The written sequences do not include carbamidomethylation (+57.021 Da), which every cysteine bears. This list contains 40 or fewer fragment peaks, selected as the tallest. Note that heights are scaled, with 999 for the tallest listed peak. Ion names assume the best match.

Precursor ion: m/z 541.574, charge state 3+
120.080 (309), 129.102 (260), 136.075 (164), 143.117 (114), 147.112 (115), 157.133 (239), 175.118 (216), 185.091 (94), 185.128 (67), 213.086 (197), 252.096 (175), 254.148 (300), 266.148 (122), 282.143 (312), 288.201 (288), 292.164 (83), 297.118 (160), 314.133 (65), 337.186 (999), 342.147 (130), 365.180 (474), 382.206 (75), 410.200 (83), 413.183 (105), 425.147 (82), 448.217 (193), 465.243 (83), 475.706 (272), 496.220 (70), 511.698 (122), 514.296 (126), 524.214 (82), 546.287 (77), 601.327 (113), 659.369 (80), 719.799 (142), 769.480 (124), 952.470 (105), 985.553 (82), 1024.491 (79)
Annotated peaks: [(175.118, "y1"), (288.201, "y2"), (514.296, "y4"), (601.327, "y5"), (719.799, "y11++"), (185.128, "b2"), (292.164, "y5-H2O++"), (157.133, "a2"), (314.133, "int SPE"), (120.080, "immonium F"), (136.075, "immonium Y")]
Candidates:
* ALFYPYNDSPELR, carrying a calcium ion in place of two protons (+37.947 Da) at an undetermined site - 40%
* something unlisted - 60%

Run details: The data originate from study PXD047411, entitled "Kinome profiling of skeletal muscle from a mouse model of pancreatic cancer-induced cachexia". Taxon: Mus musculus. Sample conditions: strain: C57BL/6J; material: quadriceps muscle; extract: multiplexed kinase inhibitor bead enrichment. Protease for the digest: trypsin. Tandem mass spectra were obtained on Q Exactive HF by means of HCD fragmentation.